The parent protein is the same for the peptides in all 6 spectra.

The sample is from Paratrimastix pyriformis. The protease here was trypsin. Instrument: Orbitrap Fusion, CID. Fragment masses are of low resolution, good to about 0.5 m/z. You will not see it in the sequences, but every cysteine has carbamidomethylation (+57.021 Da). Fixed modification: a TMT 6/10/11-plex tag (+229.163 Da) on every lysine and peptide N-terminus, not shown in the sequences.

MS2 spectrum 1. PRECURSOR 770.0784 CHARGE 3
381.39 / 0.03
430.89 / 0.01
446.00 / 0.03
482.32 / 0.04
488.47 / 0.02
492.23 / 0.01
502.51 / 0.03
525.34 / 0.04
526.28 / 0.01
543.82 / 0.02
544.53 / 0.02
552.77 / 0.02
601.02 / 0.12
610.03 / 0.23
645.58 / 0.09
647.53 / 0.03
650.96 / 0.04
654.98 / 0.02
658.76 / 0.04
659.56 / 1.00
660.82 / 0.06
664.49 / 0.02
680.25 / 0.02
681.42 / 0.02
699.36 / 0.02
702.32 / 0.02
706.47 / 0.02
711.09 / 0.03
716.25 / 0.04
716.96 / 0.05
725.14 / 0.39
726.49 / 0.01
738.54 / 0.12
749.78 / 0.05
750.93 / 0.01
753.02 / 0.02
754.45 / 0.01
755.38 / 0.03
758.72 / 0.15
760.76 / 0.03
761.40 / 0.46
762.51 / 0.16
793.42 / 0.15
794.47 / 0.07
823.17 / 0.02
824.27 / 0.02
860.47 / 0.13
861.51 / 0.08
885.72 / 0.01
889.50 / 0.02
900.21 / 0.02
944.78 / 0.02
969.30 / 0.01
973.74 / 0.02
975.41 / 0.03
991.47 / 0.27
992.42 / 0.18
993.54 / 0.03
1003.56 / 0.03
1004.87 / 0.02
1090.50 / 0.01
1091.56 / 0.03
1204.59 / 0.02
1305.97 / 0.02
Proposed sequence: HDPTLPITNVMVPTAESTR
How sure: 0.99
Marked peaks:
381.39 / 0.03 y(7)^2
430.89 / 0.01 ?
446.00 / 0.03 b(6)^2
482.32 / 0.04 b(2)
488.47 / 0.02 ?
492.23 / 0.01 ?
502.51 / 0.03 b(7)^2
525.34 / 0.04 ?
526.28 / 0.01 ?
543.82 / 0.02 ?
544.53 / 0.02 ?
552.77 / 0.02 b(8)^2
601.02 / 0.12 b(9)-H2O^2
610.03 / 0.23 b(9)^2
645.58 / 0.09 ?
647.53 / 0.03 ?
650.96 / 0.04 ?
654.98 / 0.02 ?
658.76 / 0.04 ?
659.56 / 1.00 b(10)^2
660.82 / 0.06 ?
664.49 / 0.02 ?
680.25 / 0.02 b(4)
681.42 / 0.02 ?
699.36 / 0.02 ?
702.32 / 0.02 ?
706.47 / 0.02 ?
711.09 / 0.03 ?
716.25 / 0.04 ?
716.96 / 0.05 ?
725.14 / 0.39 b(11)^2
726.49 / 0.01 ?
738.54 / 0.12 ?
749.78 / 0.05 ?
750.93 / 0.01 ?
753.02 / 0.02 ?
754.45 / 0.01 ?
755.38 / 0.03 ?
758.72 / 0.15 y(14)^2
760.76 / 0.03 ?
761.40 / 0.46 y(7)
762.51 / 0.16 y(7) iso1
793.42 / 0.15 b(5)
794.47 / 0.07 b(5) iso1
823.17 / 0.02 b(13)^2
824.27 / 0.02 ?
860.47 / 0.13 y(8)
861.51 / 0.08 y(8) iso1
885.72 / 0.01 ?
889.50 / 0.02 ?
900.21 / 0.02 ?
944.78 / 0.02 ?
969.30 / 0.01 ?
973.74 / 0.02 ?
975.41 / 0.03 ?
991.47 / 0.27 y(9)
992.42 / 0.18 y(9) iso1
993.54 / 0.03 ?
1003.56 / 0.03 b(7)
1004.87 / 0.02 ?
1090.50 / 0.01 ?
1091.56 / 0.03 ?
1204.59 / 0.02 y(11)
1305.97 / 0.02 ?

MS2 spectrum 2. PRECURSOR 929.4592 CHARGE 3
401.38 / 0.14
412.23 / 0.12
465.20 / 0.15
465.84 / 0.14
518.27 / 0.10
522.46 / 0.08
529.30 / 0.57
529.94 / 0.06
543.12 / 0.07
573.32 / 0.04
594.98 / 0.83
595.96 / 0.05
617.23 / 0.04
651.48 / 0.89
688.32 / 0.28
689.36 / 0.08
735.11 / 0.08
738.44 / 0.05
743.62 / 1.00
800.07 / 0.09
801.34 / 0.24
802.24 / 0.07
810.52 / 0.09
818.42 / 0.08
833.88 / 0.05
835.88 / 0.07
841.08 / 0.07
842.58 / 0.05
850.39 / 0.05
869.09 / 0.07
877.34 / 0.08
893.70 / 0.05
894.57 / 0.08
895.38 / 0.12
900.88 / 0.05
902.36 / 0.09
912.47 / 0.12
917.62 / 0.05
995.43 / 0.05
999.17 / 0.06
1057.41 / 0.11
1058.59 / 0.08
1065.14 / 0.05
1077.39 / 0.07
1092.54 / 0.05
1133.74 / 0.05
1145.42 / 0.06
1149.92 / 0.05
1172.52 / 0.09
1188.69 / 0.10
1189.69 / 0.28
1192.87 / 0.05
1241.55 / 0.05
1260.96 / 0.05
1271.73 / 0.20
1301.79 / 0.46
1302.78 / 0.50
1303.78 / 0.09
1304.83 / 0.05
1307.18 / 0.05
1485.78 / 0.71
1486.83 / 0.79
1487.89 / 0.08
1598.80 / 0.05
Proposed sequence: TIEDIQQMIPENFEMSELYAR
How sure: 0.99
Marked peaks:
401.38 / 0.14 b(5)^2
412.23 / 0.12 ?
465.20 / 0.15 ?
465.84 / 0.14 ?
518.27 / 0.10 ?
522.46 / 0.08 y(4)
529.30 / 0.57 b(7)^2
529.94 / 0.06 ?
543.12 / 0.07 ?
573.32 / 0.04 ?
594.98 / 0.83 b(8)^2
595.96 / 0.05 ?
617.23 / 0.04 ?
651.48 / 0.89 y(5)
688.32 / 0.28 b(4)
689.36 / 0.08 b(4) iso1
735.11 / 0.08 ?
738.44 / 0.05 y(6)
743.62 / 1.00 y(12)^2
800.07 / 0.09 y(13)^2
801.34 / 0.24 b(5)
802.24 / 0.07 b(5) iso1
810.52 / 0.09 ?
818.42 / 0.08 ?
833.88 / 0.05 ?
835.88 / 0.07 ?
841.08 / 0.07 ?
842.58 / 0.05 ?
850.39 / 0.05 ?
869.09 / 0.07 ?
877.34 / 0.08 ?
893.70 / 0.05 ?
894.57 / 0.08 ?
895.38 / 0.12 b(13)^2
900.88 / 0.05 ?
902.36 / 0.09 ?
912.47 / 0.12 b(6)-NH3
917.62 / 0.05 ?
995.43 / 0.05 ?
999.17 / 0.06 ?
1057.41 / 0.11 b(7)
1058.59 / 0.08 b(7) iso1
1065.14 / 0.05 ?
1077.39 / 0.07 ?
1092.54 / 0.05 ?
1133.74 / 0.05 ?
1145.42 / 0.06 y(9)
1149.92 / 0.05 ?
1172.52 / 0.09 y(19)^2
1188.69 / 0.10 b(8)
1189.69 / 0.28 b(18)^2
1192.87 / 0.05 ?
1241.55 / 0.05 ?
1260.96 / 0.05 ?
1271.73 / 0.20 ?
1301.79 / 0.46 b(9)
1302.78 / 0.50 ?
1303.78 / 0.09 ?
1304.83 / 0.05 ?
1307.18 / 0.05 ?
1485.78 / 0.71 y(12)
1486.83 / 0.79 y(12) iso1
1487.89 / 0.08 ?
1598.80 / 0.05 y(13)

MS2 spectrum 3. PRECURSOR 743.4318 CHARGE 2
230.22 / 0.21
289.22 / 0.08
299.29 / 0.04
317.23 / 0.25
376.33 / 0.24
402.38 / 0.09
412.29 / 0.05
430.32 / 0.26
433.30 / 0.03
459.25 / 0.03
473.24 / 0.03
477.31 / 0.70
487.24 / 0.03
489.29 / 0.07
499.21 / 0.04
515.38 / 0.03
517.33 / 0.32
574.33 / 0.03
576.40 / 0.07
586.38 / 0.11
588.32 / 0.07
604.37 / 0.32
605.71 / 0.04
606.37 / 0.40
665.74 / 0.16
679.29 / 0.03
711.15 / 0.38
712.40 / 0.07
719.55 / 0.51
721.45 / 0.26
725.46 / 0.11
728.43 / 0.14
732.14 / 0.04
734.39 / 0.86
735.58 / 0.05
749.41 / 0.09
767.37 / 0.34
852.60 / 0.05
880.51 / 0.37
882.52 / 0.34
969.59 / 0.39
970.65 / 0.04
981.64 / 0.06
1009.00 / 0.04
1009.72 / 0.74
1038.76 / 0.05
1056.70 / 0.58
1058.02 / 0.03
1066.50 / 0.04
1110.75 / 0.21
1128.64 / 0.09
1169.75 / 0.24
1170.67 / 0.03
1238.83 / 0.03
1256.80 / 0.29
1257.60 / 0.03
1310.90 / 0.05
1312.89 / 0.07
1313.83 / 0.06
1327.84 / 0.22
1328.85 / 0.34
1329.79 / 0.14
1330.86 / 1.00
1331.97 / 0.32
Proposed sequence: SLSSYLETK
How sure: 0.99
Marked peaks:
230.22 / 0.21 ?
289.22 / 0.08 a(1)
299.29 / 0.04 ?
317.23 / 0.25 b(1)
376.33 / 0.24 y(1)
402.38 / 0.09 a(2)
412.29 / 0.05 b(2)-H2O
430.32 / 0.26 b(2)
433.30 / 0.03 ?
459.25 / 0.03 y(2)-H2O
473.24 / 0.03 ?
477.31 / 0.70 y(2)
487.24 / 0.03 ?
489.29 / 0.07 a(3)
499.21 / 0.04 b(3)-H2O
515.38 / 0.03 ?
517.33 / 0.32 b(3)
574.33 / 0.03 ?
576.40 / 0.07 ?
586.38 / 0.11 b(4)-H2O
588.32 / 0.07 y(3)-H2O
604.37 / 0.32 b(4)
605.71 / 0.04 ?
606.37 / 0.40 y(3)
665.74 / 0.16 ?
679.29 / 0.03 ?
711.15 / 0.38 ?
712.40 / 0.07 ?
719.55 / 0.51 y(4)
721.45 / 0.26 ?
725.46 / 0.11 ?
728.43 / 0.14 ?
732.14 / 0.04 ?
734.39 / 0.86 precursor-H2O^2
735.58 / 0.05 ?
749.41 / 0.09 b(5)-H2O
767.37 / 0.34 b(5)
852.60 / 0.05 a(6)
880.51 / 0.37 b(6)
882.52 / 0.34 y(5)
969.59 / 0.39 y(6)
970.65 / 0.04 y(6) iso1
981.64 / 0.06 a(7)
1009.00 / 0.04 ?
1009.72 / 0.74 b(7)
1038.76 / 0.05 ?
1056.70 / 0.58 y(7)
1058.02 / 0.03 ?
1066.50 / 0.04 ?
1110.75 / 0.21 b(8)
1128.64 / 0.09 ?
1169.75 / 0.24 y(8)
1170.67 / 0.03 y(8) iso1
1238.83 / 0.03 ?
1256.80 / 0.29 ?
1257.60 / 0.03 ?
1310.90 / 0.05 ?
1312.89 / 0.07 ?
1313.83 / 0.06 ?
1327.84 / 0.22 ?
1328.85 / 0.34 ?
1329.79 / 0.14 ?
1330.86 / 1.00 ?
1331.97 / 0.32 ?

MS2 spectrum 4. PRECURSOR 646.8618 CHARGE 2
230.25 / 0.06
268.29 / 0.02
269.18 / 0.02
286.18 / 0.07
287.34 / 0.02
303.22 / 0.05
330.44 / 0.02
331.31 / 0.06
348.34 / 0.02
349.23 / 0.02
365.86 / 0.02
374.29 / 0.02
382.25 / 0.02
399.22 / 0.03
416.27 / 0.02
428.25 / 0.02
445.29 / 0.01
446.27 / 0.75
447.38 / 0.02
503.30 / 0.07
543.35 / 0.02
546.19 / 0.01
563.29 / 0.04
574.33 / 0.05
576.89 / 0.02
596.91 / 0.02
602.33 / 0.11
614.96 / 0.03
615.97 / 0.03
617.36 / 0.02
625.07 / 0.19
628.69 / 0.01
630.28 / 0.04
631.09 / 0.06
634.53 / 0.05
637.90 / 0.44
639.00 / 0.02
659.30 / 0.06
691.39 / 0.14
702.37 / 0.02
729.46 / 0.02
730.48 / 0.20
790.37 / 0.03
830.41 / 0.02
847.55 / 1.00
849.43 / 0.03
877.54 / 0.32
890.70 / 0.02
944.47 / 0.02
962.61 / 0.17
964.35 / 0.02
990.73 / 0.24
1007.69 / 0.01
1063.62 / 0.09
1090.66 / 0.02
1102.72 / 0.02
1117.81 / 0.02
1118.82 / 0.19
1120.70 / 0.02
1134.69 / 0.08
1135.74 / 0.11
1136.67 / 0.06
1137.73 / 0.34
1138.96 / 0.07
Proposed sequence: TDGVGAFIQR
How sure: 0.99
Marked peaks:
230.25 / 0.06 ?
268.29 / 0.02 ?
269.18 / 0.02 ?
286.18 / 0.07 y(2)-NH3
287.34 / 0.02 ?
303.22 / 0.05 ?
330.44 / 0.02 ?
331.31 / 0.06 b(1)
348.34 / 0.02 ?
349.23 / 0.02 ?
365.86 / 0.02 ?
374.29 / 0.02 ?
382.25 / 0.02 ?
399.22 / 0.03 y(3)-NH3
416.27 / 0.02 y(3)
428.25 / 0.02 b(2)-H2O
445.29 / 0.01 ?
446.27 / 0.75 b(2)
447.38 / 0.02 b(2) iso1
503.30 / 0.07 b(3)
543.35 / 0.02 ?
546.19 / 0.01 ?
563.29 / 0.04 y(4)
574.33 / 0.05 a(4)
576.89 / 0.02 ?
596.91 / 0.02 ?
602.33 / 0.11 b(4)
614.96 / 0.03 ?
615.97 / 0.03 ?
617.36 / 0.02 ?
625.07 / 0.19 ?
628.69 / 0.01 ?
630.28 / 0.04 ?
631.09 / 0.06 ?
634.53 / 0.05 y(5)
637.90 / 0.44 precursor-H2O^2
639.00 / 0.02 ?
659.30 / 0.06 b(5)
691.39 / 0.14 y(6)
702.37 / 0.02 ?
729.46 / 0.02 ?
730.48 / 0.20 b(6)
790.37 / 0.03 ?
830.41 / 0.02 ?
847.55 / 1.00 y(8)
849.43 / 0.03 ?
877.54 / 0.32 b(7)
890.70 / 0.02 ?
944.47 / 0.02 y(9)-H2O
962.61 / 0.17 y(9)
964.35 / 0.02 ?
990.73 / 0.24 b(8)
1007.69 / 0.01 ?
1063.62 / 0.09 ?
1090.66 / 0.02 a(9)
1102.72 / 0.02 ?
1117.81 / 0.02 ?
1118.82 / 0.19 b(9)
1120.70 / 0.02 ?
1134.69 / 0.08 ?
1135.74 / 0.11 ?
1136.67 / 0.06 ?
1137.73 / 0.34 ?
1138.96 / 0.07 ?

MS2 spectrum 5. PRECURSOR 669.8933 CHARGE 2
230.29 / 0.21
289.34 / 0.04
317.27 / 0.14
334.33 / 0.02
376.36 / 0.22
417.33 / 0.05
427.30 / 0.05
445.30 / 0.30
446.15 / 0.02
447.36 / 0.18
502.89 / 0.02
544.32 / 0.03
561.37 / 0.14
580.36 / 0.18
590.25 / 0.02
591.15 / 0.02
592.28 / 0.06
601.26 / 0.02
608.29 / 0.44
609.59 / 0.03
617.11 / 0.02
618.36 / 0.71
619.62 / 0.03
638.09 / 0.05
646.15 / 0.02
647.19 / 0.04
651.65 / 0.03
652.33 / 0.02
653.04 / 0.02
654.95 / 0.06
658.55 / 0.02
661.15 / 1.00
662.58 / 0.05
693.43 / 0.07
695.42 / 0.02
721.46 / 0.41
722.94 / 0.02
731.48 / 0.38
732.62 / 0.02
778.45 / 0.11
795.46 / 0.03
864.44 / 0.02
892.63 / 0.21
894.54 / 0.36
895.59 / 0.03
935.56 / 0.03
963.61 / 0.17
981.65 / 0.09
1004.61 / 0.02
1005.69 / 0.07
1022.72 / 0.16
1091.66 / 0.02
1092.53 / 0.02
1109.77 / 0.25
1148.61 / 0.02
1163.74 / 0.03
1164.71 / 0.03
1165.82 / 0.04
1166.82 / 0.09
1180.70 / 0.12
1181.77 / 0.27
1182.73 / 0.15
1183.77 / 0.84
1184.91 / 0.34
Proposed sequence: SQYLGNAK
How sure: 0.99
Marked peaks:
230.29 / 0.21 ?
289.34 / 0.04 a(1)
317.27 / 0.14 b(1)
334.33 / 0.02 ?
376.36 / 0.22 y(1)
417.33 / 0.05 a(2)
427.30 / 0.05 b(2)-H2O
445.30 / 0.30 b(2)
446.15 / 0.02 b(2) iso1
447.36 / 0.18 y(2)
502.89 / 0.02 ?
544.32 / 0.03 y(3)-NH3
561.37 / 0.14 y(3)
580.36 / 0.18 a(3)
590.25 / 0.02 ?
591.15 / 0.02 ?
592.28 / 0.06 ?
601.26 / 0.02 ?
608.29 / 0.44 b(3)
609.59 / 0.03 ?
617.11 / 0.02 ?
618.36 / 0.71 y(4)
619.62 / 0.03 ?
638.09 / 0.05 ?
646.15 / 0.02 ?
647.19 / 0.04 ?
651.65 / 0.03 ?
652.33 / 0.02 ?
653.04 / 0.02 ?
654.95 / 0.06 ?
658.55 / 0.02 ?
661.15 / 1.00 precursor-H2O^2
662.58 / 0.05 ?
693.43 / 0.07 a(4)
695.42 / 0.02 ?
721.46 / 0.41 b(4)
722.94 / 0.02 ?
731.48 / 0.38 y(5)
732.62 / 0.02 y(5) iso1
778.45 / 0.11 b(5)
795.46 / 0.03 ?
864.44 / 0.02 a(6)
892.63 / 0.21 b(6)
894.54 / 0.36 y(6)
895.59 / 0.03 y(6) iso1
935.56 / 0.03 a(7)
963.61 / 0.17 b(7)
981.65 / 0.09 ?
1004.61 / 0.02 ?
1005.69 / 0.07 y(7)-NH3
1022.72 / 0.16 y(7)
1091.66 / 0.02 ?
1092.53 / 0.02 ?
1109.77 / 0.25 ?
1148.61 / 0.02 ?
1163.74 / 0.03 ?
1164.71 / 0.03 ?
1165.82 / 0.04 ?
1166.82 / 0.09 ?
1180.70 / 0.12 ?
1181.77 / 0.27 ?
1182.73 / 0.15 ?
1183.77 / 0.84 ?
1184.91 / 0.34 ?

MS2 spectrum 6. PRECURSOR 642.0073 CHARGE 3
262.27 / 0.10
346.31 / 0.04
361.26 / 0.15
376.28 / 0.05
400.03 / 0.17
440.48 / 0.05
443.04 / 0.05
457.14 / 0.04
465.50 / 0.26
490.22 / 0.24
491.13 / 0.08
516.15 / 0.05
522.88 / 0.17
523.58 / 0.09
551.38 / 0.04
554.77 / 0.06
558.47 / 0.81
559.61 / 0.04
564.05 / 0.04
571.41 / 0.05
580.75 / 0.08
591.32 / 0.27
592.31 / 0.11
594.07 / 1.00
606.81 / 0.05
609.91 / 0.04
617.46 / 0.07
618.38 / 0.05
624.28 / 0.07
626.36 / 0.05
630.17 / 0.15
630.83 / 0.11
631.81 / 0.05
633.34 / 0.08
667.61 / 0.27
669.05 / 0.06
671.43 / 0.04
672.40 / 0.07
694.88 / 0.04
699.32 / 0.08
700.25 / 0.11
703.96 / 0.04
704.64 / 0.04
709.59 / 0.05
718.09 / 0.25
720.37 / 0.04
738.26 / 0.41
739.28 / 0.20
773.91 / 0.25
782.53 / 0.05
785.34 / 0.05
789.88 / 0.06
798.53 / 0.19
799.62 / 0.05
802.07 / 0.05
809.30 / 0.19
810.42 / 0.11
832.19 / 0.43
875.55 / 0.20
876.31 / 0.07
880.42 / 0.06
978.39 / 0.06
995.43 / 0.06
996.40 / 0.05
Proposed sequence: LVEQVMDAAFTEVSR
How sure: 0.99
Marked peaks:
262.27 / 0.10 y(2)
346.31 / 0.04 ?
361.26 / 0.15 y(3)
376.28 / 0.05 ?
400.03 / 0.17 b(5)^2
440.48 / 0.05 ?
443.04 / 0.05 ?
457.14 / 0.04 ?
465.50 / 0.26 b(6)^2
490.22 / 0.24 y(4)
491.13 / 0.08 y(4) iso1
516.15 / 0.05 ?
522.88 / 0.17 b(7)^2
523.58 / 0.09 ?
551.38 / 0.04 ?
554.77 / 0.06 ?
558.47 / 0.81 b(8)^2
559.61 / 0.04 ?
564.05 / 0.04 ?
571.41 / 0.05 b(3)
580.75 / 0.08 ?
591.32 / 0.27 y(5)
592.31 / 0.11 y(5) iso1
594.07 / 1.00 b(9)^2
606.81 / 0.05 ?
609.91 / 0.04 ?
617.46 / 0.07 ?
618.38 / 0.05 ?
624.28 / 0.07 ?
626.36 / 0.05 ?
630.17 / 0.15 ?
630.83 / 0.11 ?
631.81 / 0.05 ?
633.34 / 0.08 ?
667.61 / 0.27 b(10)^2
669.05 / 0.06 ?
671.43 / 0.04 ?
672.40 / 0.07 ?
694.88 / 0.04 ?
699.32 / 0.08 b(4)
700.25 / 0.11 ?
703.96 / 0.04 ?
704.64 / 0.04 ?
709.59 / 0.05 ?
718.09 / 0.25 b(11)^2
720.37 / 0.04 y(6)-H2O
738.26 / 0.41 y(6)
739.28 / 0.20 y(6) iso1
773.91 / 0.25 ?
782.53 / 0.05 ?
785.34 / 0.05 ?
789.88 / 0.06 ?
798.53 / 0.19 b(5)
799.62 / 0.05 b(5) iso1
802.07 / 0.05 ?
809.30 / 0.19 y(7)
810.42 / 0.11 y(7) iso1
832.19 / 0.43 b(13)^2
875.55 / 0.20 b(14)^2
876.31 / 0.07 ?
880.42 / 0.06 y(8)
978.39 / 0.06 ?
995.43 / 0.06 y(9)
996.40 / 0.05 ?

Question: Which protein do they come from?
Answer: Dynein heavy chain 17 (PAPYR_7802, A0ABQ8UEL3).